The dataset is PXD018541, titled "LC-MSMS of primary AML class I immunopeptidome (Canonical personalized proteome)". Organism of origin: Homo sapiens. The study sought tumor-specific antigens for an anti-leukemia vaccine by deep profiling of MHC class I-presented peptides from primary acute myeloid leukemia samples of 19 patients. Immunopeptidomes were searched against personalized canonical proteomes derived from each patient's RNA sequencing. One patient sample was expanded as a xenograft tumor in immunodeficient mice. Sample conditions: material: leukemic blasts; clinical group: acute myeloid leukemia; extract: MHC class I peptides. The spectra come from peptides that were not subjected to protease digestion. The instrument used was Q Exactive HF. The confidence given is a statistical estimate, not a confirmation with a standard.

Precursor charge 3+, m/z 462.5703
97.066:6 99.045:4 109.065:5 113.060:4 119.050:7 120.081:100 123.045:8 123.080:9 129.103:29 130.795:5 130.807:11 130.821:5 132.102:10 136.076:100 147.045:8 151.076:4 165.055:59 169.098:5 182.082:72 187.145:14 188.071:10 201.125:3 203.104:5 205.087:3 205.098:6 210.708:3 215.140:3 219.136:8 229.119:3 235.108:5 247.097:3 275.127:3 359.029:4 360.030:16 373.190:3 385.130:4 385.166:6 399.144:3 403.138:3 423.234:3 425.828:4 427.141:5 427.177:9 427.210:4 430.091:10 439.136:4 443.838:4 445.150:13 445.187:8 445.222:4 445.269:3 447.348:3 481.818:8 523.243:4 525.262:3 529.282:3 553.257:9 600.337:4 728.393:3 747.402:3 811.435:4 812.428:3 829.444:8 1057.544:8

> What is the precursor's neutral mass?
In daltons, 1384.689, from (m/z − 1.00728) × 3.

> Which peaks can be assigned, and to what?
120.081  imm(F)
136.076  imm(Y)
182.082  y1
187.145  int(TL-CO)
201.125  int(LD-CO)
215.140  int(TL)
229.119  int(LD)
529.282  b9++
600.337  b5
728.393  b6
811.435  b7-H2O
829.444  b7

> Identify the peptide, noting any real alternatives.
- KLKDDQTLDFY - high